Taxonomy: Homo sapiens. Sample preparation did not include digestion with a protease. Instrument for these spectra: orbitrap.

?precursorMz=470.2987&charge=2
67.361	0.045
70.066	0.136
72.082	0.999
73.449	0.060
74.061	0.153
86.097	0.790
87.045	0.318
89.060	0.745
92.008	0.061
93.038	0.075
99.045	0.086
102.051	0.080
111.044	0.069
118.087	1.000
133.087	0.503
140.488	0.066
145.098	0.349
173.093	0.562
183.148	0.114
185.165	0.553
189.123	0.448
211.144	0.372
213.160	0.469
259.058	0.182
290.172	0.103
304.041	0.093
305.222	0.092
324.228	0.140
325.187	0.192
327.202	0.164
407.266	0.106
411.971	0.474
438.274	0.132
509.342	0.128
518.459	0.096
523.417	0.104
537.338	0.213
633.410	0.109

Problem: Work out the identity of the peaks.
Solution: 118.087 y1+ +V | 189.123 y2+ +A | 290.172 y3+ +T | 213.160 b2+ +VL | 327.202 b3+ +N | 537.338 b5+ +PL | 185.165 a2+ | 509.342 a5+ | 145.098 int. TA-CO | 173.093 int. TA | 183.148 int. PL-CO | 211.144 int. PL | 324.228 int. PLI | 325.187 int. LNP | 438.274 int. LNPL | 70.066 imm P | 72.082 imm V | 74.061 imm T | 86.097 imm L/I

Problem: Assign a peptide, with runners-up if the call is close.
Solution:
#1 VLNPLITAV [99%]